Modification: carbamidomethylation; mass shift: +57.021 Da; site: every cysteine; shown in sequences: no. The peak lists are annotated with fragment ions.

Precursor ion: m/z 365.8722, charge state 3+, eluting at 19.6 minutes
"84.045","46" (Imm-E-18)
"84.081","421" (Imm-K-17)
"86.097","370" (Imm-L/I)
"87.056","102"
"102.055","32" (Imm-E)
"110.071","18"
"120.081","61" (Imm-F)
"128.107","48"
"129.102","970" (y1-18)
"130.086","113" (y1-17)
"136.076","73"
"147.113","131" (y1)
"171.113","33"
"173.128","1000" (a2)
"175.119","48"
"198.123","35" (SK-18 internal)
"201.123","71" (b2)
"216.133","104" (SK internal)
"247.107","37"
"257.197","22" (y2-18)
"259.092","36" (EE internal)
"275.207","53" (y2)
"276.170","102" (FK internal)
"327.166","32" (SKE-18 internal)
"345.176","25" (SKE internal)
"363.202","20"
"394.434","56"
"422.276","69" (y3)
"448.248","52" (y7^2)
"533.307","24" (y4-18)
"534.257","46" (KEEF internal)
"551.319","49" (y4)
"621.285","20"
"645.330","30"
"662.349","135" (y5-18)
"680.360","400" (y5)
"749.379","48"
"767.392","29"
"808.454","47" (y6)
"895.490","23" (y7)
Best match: SLSKEEFKK (0.99)
Modified residues: none | Molecular formula: C49H82N12O16 | Theoretical neutral mass: 1094.5972 Da | Error: -2.2 ppm | Backbone bonds with an ion: 7 of 8 | Species: Schistosoma mansoni | Observed mass: 1094.595 Da

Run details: The analysed material came from Schistosoma mansoni. Reanalysis of shotgun proteomics data from dissected esophageal fragments of adult Schistosoma mansoni worms, aimed at characterising esophageal gland proteins (such as MEG proteins) as potential vaccine antigens. The original design compared esophageal fragments with the posterior male body as a reference proteome. Experimental condition: material: esophageal fragment of adult worm; time: adult, 45 days after mouse infection. Protease for the digest: trypsin. MS instrument: Q Exactive HF.